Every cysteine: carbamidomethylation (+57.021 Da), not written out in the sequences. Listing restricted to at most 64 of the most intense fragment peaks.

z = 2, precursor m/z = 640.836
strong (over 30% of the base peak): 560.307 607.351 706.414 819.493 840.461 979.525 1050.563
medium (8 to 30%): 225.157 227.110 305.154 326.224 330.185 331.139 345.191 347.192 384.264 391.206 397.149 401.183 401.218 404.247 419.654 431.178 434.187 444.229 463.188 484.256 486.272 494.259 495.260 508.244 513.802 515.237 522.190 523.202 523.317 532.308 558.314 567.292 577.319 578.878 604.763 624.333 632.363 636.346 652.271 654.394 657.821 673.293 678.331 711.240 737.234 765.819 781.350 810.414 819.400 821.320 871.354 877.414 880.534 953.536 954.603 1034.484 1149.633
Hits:
1. MVACIVLFEAK (99%)
PTMs: only the fixed ones | Cleavages seen: 7 of 10 | Residues the ladder does not order: V6-L7, E9-K11
Peak labels:
347.192	y3
494.259	y4
706.414	y6
819.493	y7
979.525	y8
1050.563	y9
1149.633	y10
444.229	VACI internal
486.272	CIVL internal

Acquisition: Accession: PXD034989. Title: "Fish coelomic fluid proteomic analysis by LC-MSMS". The peptides result from digestion with trypsin. Measurements were performed with timsTOF Pro as the instrument.